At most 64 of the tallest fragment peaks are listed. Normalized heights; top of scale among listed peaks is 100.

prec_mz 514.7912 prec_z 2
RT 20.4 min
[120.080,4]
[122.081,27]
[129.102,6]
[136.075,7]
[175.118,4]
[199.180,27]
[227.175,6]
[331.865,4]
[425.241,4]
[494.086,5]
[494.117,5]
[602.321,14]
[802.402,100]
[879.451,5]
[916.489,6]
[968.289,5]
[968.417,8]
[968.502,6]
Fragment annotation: 175.118 y1; 602.321 y5; 802.402 y7; 227.175 b2; 199.180 a2
Peptide: LIAENEALR
Match probability: 0.90
Other candidates: none
Elemental formula: C44H77N13O15
Theoretical neutral mass: 1027.5662 Da
Bonds covered: 3 of 8
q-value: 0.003
Source protein: Ankyrin repeat-containing protein (SS50377_16810, V6LG10)
Location: 246-254
Protein's organism: Spironucleus salmonicida

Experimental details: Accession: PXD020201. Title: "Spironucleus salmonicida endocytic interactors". The biological material was derived from Spironucleus salmonicida. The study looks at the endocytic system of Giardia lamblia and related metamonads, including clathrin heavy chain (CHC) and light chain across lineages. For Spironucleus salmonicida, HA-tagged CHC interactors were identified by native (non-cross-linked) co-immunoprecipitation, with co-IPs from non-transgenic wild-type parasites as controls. Recorded for this sample: extract: native anti-HA co-immunoprecipitation eluate. The protease used was trypsin. Analysis was carried out on Orbitrap Fusion Lumos.